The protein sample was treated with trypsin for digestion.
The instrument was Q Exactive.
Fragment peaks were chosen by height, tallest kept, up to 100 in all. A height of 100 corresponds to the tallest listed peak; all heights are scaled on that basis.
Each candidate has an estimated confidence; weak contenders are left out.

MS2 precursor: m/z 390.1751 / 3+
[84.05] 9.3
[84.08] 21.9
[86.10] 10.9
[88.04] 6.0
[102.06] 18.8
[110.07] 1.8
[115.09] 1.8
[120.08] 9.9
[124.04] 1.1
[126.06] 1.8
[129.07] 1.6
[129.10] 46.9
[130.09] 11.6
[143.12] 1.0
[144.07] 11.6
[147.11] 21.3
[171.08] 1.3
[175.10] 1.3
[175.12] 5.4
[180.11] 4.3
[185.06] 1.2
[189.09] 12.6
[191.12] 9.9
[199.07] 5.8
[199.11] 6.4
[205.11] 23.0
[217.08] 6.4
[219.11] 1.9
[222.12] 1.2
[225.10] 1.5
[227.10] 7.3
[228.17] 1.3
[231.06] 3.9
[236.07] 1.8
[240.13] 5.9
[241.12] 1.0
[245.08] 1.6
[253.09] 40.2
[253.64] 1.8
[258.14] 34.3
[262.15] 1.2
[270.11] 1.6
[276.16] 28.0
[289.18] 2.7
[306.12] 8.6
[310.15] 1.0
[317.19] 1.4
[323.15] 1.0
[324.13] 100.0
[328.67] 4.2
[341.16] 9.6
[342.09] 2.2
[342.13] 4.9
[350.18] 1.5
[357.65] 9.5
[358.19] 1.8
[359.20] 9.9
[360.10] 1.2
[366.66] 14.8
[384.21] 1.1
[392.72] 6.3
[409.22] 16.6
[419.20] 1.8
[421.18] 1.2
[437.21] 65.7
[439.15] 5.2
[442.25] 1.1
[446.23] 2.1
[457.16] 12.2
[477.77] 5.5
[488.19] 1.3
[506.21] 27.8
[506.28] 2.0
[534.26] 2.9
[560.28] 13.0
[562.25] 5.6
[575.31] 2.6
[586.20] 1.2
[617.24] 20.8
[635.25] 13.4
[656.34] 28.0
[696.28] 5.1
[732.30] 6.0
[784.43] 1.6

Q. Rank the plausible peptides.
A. {"DHAIPEDDEK": 0.99}

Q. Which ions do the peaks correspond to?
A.
324.13 b3
437.21 b4
129.10 y1-H2O
253.09 b2
258.14 y2-H2O
276.16 y2
506.21 y4
84.08 immonium K-NH3
147.11 y1
617.24 y5-H2O
102.06 immonium E
409.22 a4
366.66 y6(2+)
635.25 y5
457.16 internal PEDD
130.09 y1-NH3
86.10 immonium L/I
357.65 y6-H2O(2+)
84.05 immonium E-H2O
306.12 b3-H2O
227.10 internal PE
217.08 internal ED-CO
199.11 internal PE-CO
732.30 y6
88.04 a1
342.13 internal PED
231.06 internal DD
534.26 b5
342.09 internal EDD-H2O
506.28 a5
219.11 b4(2+)
419.20 b4-H2O
110.07 immonium H
245.08 internal ED
225.10 a2
488.19 y4-H2O
360.10 internal EDD
586.20 internal PEDDE

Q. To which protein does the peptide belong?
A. Ribosome-recycling factor (frr, A0A9W6GVJ0, Methylocystis echinoides), residues 146 to 155 (shared; other genes: 1).

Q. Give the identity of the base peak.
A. The peak at m/z 324.13 comes from b3, that is, the first 3 residues (DHA), charge 1+.